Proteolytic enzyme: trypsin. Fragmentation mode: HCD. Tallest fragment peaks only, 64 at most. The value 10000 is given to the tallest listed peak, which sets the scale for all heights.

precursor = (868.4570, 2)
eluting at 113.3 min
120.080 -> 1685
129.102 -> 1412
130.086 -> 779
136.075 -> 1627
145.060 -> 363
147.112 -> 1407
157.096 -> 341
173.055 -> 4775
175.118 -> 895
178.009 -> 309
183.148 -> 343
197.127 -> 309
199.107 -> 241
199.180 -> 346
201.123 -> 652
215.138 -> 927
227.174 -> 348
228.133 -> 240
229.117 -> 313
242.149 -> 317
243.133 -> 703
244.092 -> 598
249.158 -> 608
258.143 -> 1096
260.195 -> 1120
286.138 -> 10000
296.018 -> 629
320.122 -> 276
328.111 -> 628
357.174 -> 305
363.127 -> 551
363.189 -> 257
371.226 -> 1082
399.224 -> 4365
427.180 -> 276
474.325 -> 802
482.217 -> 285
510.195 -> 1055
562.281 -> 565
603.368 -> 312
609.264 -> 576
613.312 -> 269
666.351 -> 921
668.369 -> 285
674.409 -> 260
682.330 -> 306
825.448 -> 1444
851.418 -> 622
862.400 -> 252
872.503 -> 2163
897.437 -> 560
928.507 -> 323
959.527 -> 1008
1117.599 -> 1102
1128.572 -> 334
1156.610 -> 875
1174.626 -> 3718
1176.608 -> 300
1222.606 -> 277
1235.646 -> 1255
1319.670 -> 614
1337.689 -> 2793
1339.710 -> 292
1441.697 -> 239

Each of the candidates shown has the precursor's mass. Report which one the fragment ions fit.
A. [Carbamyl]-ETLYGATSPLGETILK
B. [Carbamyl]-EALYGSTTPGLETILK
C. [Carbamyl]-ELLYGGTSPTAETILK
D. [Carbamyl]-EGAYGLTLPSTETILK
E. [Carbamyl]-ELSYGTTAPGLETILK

Best fit: C

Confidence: 99%
Annotation:
- 129.102: y1-H2O
- 130.086: y1-NH3
- 136.075: imm. Y
- 145.060: a1
- 147.112: y1
- 173.055: b1
- 197.127: int(TI-H2O)
- 199.107: int(PT)
- 199.180: int(LL-CO)
- 215.138: int(TI)
- 227.174: int(LL)
- 258.143: a2
- 260.195: y2
- 286.138: b2
- 357.174: int(SPTA)
- 371.226: a3
- 399.224: b3
- 474.325: y4
- 562.281: b4
- 603.368: y5
- 613.312: int(PTAETI)
- 674.409: y6
- 872.503: y8
- 959.527: y9
- 1117.599: y11
- 1156.610: y12-H2O
- 1174.626: y12
- 1319.670: y13-H2O
- 1337.689: y13